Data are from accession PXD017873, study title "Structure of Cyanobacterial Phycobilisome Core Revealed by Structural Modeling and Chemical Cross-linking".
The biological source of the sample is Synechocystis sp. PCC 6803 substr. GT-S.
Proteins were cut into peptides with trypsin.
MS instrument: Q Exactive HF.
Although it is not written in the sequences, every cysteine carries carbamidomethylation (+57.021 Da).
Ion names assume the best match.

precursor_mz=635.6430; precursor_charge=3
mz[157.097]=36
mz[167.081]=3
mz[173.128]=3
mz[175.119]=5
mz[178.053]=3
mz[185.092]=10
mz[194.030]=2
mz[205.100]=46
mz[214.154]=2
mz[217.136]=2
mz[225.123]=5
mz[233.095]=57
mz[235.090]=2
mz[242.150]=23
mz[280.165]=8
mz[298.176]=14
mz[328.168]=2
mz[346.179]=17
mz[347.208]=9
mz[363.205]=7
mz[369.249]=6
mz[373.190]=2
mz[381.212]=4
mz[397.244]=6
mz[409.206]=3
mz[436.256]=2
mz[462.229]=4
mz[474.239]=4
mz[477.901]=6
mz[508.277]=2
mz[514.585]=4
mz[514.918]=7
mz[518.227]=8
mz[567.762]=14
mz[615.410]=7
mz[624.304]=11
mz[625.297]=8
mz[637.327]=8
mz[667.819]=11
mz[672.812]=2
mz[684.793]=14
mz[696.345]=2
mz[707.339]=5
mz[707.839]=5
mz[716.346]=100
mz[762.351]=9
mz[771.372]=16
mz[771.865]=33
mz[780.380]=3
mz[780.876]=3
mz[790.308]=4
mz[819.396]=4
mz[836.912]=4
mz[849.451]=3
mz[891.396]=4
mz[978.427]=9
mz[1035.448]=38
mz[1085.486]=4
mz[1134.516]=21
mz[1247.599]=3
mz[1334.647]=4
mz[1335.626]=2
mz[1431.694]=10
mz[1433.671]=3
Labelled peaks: 157.097: internal VG, 167.081: internal PS-H2O, 175.119: y1, 185.092: internal PS, 205.100: a2, 214.154: internal LQ-CO, 233.095: b2, 242.150: internal LQ, 280.165: internal PSI-H2O, 298.176: internal PSI, 328.168: b3-H2O, 346.179: b3, 347.208: y3, 373.190: internal MLQ, 397.244: internal PSIV, 462.229: y4, 474.239: b4, 518.227: y9++, 567.762: y10++, 624.304: y11++, 625.297: y5, 667.819: y12++, 707.339: y13-H2O++, 707.839: y13-NH3++, 716.346: y13++, 762.351: y6, 771.372: y14-H2O++, 771.865: y14-NH3++, 780.380: y14++, 780.876: y14++ M+1, 836.912: y15++, 891.396: y7, 978.427: y8, 1035.448: y9, 1134.516: y10, 1247.599: y11, 1334.647: y12, 1431.694: y13
Top hit: TMLQPSIVGSEHYDTAR [near certain, 99%]
Mods: none; Molecular formula: C81H129N23O28S; Cleavages seen: 14 of 16; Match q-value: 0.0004; From protein: ATP synthase subunit beta (atpD, P26527); Protein positions: 363-379; Species: Synechocystis sp.; Observed mass: 1903.907 Da; Order not fixed by the main ion series: T1-M2, T15-A16